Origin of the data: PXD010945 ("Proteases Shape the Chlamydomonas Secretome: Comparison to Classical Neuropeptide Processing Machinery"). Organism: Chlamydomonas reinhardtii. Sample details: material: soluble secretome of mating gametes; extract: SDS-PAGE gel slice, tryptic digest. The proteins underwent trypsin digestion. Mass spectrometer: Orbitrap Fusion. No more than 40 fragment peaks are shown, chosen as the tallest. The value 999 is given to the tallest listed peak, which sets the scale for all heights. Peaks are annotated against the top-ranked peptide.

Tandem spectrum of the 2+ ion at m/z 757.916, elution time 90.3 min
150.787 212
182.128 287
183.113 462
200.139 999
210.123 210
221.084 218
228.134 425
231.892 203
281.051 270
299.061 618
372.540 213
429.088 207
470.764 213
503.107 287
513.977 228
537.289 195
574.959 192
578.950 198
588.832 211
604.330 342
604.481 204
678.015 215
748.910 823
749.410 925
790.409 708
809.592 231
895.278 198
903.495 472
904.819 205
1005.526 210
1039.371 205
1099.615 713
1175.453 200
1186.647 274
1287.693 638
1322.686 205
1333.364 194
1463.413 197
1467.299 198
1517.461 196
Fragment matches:
604.330	y5
790.409	y6
903.495	y7
1099.615	y9
1186.647	y10
1287.693	y11
228.134	b2
210.123	b2-H2O
200.139	a2
748.910	prec-H2O++
749.410	prec-H2O++ isotope
Call: QVTSPVLWENTIK
ID confidence: secure, 99%
PTMs: none
Chemical formula: C69H111N17O21
Bond coverage: 6 of 12
Protein match: Malonyl-CoA:ACP transacylase (MAT) domain-containing protein (CHLRE_14g621650v5, A0A2K3CY26)